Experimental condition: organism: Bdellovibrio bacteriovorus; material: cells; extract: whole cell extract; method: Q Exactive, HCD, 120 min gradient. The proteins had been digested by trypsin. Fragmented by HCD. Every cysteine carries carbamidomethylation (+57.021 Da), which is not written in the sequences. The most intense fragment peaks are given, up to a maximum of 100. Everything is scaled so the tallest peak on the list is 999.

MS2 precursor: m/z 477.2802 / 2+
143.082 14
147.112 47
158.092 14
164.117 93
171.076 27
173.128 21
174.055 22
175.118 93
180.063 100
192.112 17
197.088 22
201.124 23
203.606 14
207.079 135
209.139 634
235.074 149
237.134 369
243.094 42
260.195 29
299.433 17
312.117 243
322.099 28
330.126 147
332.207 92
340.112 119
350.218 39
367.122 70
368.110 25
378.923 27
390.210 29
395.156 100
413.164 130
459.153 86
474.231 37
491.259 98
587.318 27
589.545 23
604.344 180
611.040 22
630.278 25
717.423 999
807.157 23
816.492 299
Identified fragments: {"175.118": "y1 +R", "390.210": "y4 +GAS", "491.259": "y5 +T", "604.344": "y6 +I", "717.423": "y7 +L", "816.492": "y8 +V", "237.134": "b2 +HV", "350.218": "b3 +L", "158.092": "y1-NH3", "474.231": "y5-NH3", "587.318": "y6-NH3", "332.207": "b3-H2O", "209.139": "a2"}
Proposed peptide: HVLITGASR
Confidence in the match: very strong, 99%
Modifications: none
Chemical formula: C41H72N14O12
Calculated monoisotopic mass: 952.5454 Da
Mass error: +0.5 ppm
Cleavages seen: 6 of 8
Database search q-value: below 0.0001
Observed mass: 952.546 Da